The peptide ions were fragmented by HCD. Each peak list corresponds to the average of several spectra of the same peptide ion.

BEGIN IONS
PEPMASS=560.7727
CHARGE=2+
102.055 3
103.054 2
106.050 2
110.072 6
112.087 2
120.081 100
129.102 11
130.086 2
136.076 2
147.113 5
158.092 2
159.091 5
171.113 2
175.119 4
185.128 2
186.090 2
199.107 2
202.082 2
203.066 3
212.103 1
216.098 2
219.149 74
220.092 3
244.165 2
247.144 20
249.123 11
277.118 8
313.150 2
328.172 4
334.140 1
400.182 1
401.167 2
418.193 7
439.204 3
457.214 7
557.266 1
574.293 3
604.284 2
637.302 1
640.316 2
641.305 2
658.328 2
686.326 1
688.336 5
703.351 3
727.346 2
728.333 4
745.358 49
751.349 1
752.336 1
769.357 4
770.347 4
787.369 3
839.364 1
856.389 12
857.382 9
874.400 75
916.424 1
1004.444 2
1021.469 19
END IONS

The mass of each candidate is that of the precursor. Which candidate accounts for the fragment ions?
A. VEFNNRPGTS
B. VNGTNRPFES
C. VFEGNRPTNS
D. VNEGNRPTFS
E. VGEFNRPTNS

C, which is VFEGNRPTNS.

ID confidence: 0.99
Explained peaks:
m/z 102.055: immonium E
m/z 106.050: y1
m/z 112.087: immonium R-NH3
m/z 120.081: immonium F
m/z 171.113: PT-CO internal
m/z 199.107: PT internal
m/z 202.082: y2-H2O
m/z 203.066: y2-NH3
m/z 216.098: TN internal
m/z 219.149: a2
m/z 220.092: y2
m/z 247.144: b2
m/z 249.123: FE-CO internal
m/z 277.118: FE internal
m/z 313.150: PTN internal
m/z 328.172: GNR internal
m/z 334.140: FEG internal
m/z 400.182: y4-H2O
m/z 401.167: y4-NH3
m/z 418.193: y4
m/z 457.214: EGNR internal
m/z 557.266: y5-NH3
m/z 574.293: y5
m/z 686.326: b6-NH3
m/z 688.336: y6
m/z 703.351: b6
m/z 727.346: y7-H2O
m/z 728.333: y7-NH3
m/z 745.358: y7
m/z 856.389: y8-H2O
m/z 857.382: y8-NH3
m/z 874.400: y8
m/z 1004.444: y9-NH3
m/z 1021.469: y9